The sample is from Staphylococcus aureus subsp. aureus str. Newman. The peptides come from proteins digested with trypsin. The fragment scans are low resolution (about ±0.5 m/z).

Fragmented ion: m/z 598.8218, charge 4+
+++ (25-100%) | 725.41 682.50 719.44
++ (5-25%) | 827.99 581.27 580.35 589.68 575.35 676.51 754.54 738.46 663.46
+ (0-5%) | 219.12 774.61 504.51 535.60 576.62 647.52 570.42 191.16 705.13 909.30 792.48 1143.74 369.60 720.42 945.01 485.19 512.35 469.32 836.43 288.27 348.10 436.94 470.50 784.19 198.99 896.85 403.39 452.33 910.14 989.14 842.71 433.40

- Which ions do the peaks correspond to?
  a2 at 191.16; b2 at 219.12; y4 at 504.51; y5 at 575.35; y17(3+) at 682.50; y18(3+) at 725.41; y6 at 738.46; b13(2+) at 754.54; y19(3+) at 774.61; b14(2+) at 827.99; b16(2+) at 945.01; b10 at 1143.74

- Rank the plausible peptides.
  {"AFEGFK[Label:13C(6)15N(2)]VEQVK[Label:13C(6)15N(2)]DLFYATFTK[Label:13C(6)15N(2)]": "99%"}

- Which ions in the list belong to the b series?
  b2, b10, b13, b14 and b16.